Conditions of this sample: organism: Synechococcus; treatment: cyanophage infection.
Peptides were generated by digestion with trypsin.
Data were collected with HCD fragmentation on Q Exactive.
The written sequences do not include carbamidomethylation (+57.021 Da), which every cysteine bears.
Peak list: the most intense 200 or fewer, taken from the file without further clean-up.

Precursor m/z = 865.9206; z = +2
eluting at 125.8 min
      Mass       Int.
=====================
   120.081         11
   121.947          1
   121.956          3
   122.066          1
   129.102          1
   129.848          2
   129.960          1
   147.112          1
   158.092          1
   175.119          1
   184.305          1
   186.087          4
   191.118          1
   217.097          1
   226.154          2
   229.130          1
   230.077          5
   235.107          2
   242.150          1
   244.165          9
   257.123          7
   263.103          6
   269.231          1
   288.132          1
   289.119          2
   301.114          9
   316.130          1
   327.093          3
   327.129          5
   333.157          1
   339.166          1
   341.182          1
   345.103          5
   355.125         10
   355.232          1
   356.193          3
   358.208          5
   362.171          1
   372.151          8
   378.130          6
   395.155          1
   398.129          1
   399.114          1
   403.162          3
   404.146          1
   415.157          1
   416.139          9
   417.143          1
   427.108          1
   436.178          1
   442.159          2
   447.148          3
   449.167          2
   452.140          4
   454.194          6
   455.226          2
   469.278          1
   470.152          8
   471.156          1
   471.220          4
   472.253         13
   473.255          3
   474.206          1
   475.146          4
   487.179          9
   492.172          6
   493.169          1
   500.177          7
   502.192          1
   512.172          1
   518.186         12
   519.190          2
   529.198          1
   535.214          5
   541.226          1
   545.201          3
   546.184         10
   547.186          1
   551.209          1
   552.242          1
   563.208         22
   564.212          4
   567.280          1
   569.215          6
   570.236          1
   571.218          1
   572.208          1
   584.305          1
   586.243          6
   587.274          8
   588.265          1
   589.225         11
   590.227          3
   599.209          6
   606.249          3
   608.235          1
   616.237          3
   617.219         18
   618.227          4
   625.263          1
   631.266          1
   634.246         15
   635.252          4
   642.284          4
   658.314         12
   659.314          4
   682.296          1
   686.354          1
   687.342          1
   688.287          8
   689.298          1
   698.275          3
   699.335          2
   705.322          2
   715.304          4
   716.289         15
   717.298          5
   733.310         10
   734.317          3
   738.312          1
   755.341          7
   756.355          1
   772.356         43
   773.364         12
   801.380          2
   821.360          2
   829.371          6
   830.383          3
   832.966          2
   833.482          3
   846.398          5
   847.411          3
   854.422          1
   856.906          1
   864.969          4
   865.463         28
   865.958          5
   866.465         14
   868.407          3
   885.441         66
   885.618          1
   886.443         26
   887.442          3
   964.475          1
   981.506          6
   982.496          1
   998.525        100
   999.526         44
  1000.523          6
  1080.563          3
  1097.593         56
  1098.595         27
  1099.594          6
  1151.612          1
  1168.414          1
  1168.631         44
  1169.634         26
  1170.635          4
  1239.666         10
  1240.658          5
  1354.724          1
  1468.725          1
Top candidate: FDDNAAVIINADNNPK
Confidence: 99%
Competing matches: nothing close
Modifications: none
Calculated monoisotopic mass: 1729.8271 Da
Share of listed intensity explained: 75%
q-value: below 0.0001
Order taken from the database: F1-D2
Ion assignments: 147.112 is y1 +K | 244.165 is y2 +P | 358.208 is y3 +N | 472.253 is y4 +N | 587.274 is y5 +D | 658.314 is y6 +A | 772.356 is y7 +N | 885.441 is y8 +I | 998.525 is y9 +I | 1097.593 is y10 +V | 1168.631 is y11 +A | 1239.666 is y12 +A | 1468.725 is y14 +DN | 263.103 is b2 +FD | 378.130 is b3 +D | 492.172 is b4 +N | 563.208 is b5 +A | 634.246 is b6 +A | 733.310 is b7 +V | 846.398 is b8 +I | 129.102 is y1-H2O | 226.154 is y2-H2O | 341.182 is y3-NH3 | 455.226 is y4-NH3 | 868.407 is y8-NH3 | 981.506 is y9-NH3 | 1080.563 is y10-NH3 | 1151.612 is y11-NH3 | 475.146 is b4-NH3 | 545.201 is b5-H2O | 546.184 is b5-NH3 | 616.237 is b6-H2O | 617.219 is b6-NH3 | 715.304 is b7-H2O | 716.289 is b7-NH3 | 829.371 is b8-NH3 | 235.107 is a2 | 535.214 is a5 | 606.249 is a6 | 705.322 is a7 | 856.906 is precursor-H2O^2+ | 158.092 is int. NA-CO | 186.087 is int. NA | 230.077 is int. DN | 242.150 is int. AAV | 257.123 is int. NAA | 301.114 is int. DNA | 345.103 is int. DDN | 355.232 is int. AAVI | 356.193 is int. NAAV | 372.151 is int. DNAA | 415.157 is int. NADN | 416.139 is int. DDNA | 120.081 is imm F | 417.143 is int. DDNA isotope | 473.255 is y4 isotope | 547.186 is b5-NH3 isotope | 564.212 is b5 isotope | 618.227 is b6-NH3 isotope | 635.252 is b6 isotope | 659.314 is y6 isotope | 717.298 is b7-NH3 isotope | 734.317 is b7 isotope | 773.364 is y7 isotope | 886.443 is y8 isotope | 887.442 is y8 2nd isotope | 999.526 is y9 isotope | 1000.523 is y9 2nd isotope | 1098.595 is y10 isotope | 1099.594 is y10 2nd isotope | 1169.634 is y11 isotope | 1170.635 is y11 2nd isotope